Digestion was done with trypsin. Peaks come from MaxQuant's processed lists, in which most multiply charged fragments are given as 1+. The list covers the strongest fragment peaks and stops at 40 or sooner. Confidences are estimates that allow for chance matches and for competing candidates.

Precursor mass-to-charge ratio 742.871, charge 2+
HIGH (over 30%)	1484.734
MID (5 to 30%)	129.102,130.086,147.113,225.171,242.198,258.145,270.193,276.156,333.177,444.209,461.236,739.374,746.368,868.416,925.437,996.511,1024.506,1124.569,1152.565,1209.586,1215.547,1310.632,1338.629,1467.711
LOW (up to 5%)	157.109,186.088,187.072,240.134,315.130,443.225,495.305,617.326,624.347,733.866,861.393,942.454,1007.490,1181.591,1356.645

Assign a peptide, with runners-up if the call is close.
1) RIPQEDEGVQGEK (very strong)

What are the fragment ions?
prec = 1484.734 | y3 = 333.177 | y1 = 147.113 | y1-H2O = 129.102 | b9 = 1024.506 | b8 = 925.437 | a9 = 996.511 | b6 = 739.374 | y1-NH3 = 130.086 | b2 = 270.193 | b10 = 1152.565 | y4-NH3 = 444.209 | b11 = 1209.586 | b12 = 1338.629 | y11 = 1215.547 | y2-H2O = 258.145 | b7 = 868.416 | a2 = 242.198 | y4 = 461.236 | a10 = 1124.569 | y7 = 746.368 | y12-H2O = 1310.632 | y2 = 276.156 | y4-H2O = 443.225 | y6 = 617.326 | b5 = 624.347 | internal-QGE = 315.130 | internal-QG = 186.088 | b4 = 495.305 | prec-H2O^2 = 733.866 | internal-EG = 187.072 | a11 = 1181.591 | y8 = 861.393

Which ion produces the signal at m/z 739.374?
m/z 739.374 corresponds to b6, i.e. the first 6 residues (RIPQED), charge 1+.

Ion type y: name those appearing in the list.
y1, y2, y3, y4, y6, y7, y8 and y11.

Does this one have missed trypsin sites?
Yes, 1; the enzyme did not cut after R1.

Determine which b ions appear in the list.
b2, b4, b5, b6, b7, b8, b9, b10, b11 and b12.